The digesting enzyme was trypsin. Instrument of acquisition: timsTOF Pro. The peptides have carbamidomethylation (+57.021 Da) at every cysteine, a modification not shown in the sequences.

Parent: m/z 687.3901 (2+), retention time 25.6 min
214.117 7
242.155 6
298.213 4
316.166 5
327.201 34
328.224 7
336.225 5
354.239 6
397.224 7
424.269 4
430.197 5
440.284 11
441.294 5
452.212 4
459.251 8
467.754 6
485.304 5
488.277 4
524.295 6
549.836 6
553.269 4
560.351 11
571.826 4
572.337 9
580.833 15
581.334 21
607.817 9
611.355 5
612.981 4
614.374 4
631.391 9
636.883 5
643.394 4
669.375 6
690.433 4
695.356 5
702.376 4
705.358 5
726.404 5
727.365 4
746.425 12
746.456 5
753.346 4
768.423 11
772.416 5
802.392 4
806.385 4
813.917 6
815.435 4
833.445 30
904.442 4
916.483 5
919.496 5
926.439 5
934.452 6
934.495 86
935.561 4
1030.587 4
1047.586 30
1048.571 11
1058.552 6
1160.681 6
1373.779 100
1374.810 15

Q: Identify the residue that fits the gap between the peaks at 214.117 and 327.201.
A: Gap of 113.084 observed, consistent with residue mass 113.084 for leucine or isoleucine (L/I).

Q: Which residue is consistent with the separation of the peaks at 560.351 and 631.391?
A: The observed gap, 71.040, agrees with the residue mass of alanine (A), 71.037.

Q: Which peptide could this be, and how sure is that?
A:
* NVLLTSDATVGRK, firm, 99%

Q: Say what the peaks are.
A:
  560.35 y5
  631.39 y6
  746.43 y7
  833.45 y8
  934.50 y9
  467.75 y9++
  1047.59 y10
  524.30 y10++
  1160.68 y11
  580.83 y11++
  214.12 b2
  327.20 b3
  440.28 b4
  441.29 y4-H2O
  614.37 y6-NH3
  815.44 y8-H2O
  916.48 y9-H2O
  571.83 y11-H2O++
  1373.78 p
  328.22 int(LLT)
  581.33 y11++ 13C

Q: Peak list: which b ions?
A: b2, b3 and b4.

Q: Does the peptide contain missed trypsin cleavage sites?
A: Uncut after R12; total 1.

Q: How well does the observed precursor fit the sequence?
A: From the calculated m/z, 687.3910, an error of -1.3 ppm follows.

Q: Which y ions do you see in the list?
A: y5, y6, y7, y8, y9, y10 and y11.